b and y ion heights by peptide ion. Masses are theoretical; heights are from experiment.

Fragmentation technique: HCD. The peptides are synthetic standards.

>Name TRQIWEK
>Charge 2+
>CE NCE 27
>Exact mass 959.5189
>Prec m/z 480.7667
147.113, 62 <y1>
276.155, 26 <y2>
343.193, 11 <b5++>
386.215, 6 <b3>
407.714, 5 <b6++>
430.243, 2 <y6++>
462.235, 19 <y3>
499.299, 47 <b4>
575.319, 3 <y4>
685.378, 72 <b5>
703.377, 7 <y5>
814.421, 100 <b6>

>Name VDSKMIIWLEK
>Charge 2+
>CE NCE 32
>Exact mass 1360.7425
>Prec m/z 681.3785
147.113, 39 <y1>
215.103, 27 <b2>
276.155, 40 <y2>
302.135, 3 <b3>
389.239, 35 <y3>
430.230, 10 <b4>
530.815, 19 <y8++>
561.270, 19 <b5>
574.331, 49 <y9++>
575.319, 59 <y4>
631.844, 37 <y10++>
674.354, 21 <b6>
688.403, 43 <y5>
787.438, 24 <b7>
801.487, 59 <y6>
932.527, 100 <y7>
973.518, 17 <b8>
1060.622, 10 <y8>
1086.602, 3 <b9>
1147.654, 15 <y9>
1262.681, 8 <y10>

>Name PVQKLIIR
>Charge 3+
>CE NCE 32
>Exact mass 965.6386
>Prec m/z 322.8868
175.119, 95 <y1>
197.128, 20 <b2>
283.687, 4 <b5++>
288.203, 72 <y2>
321.737, 3 <y5++>
325.187, 21 <b3>
401.287, 100 <y3>
453.282, 3 <b4>
514.371, 63 <y4>
566.366, 2 <b5>
642.466, 44 <y5>
770.525, 9 <y6>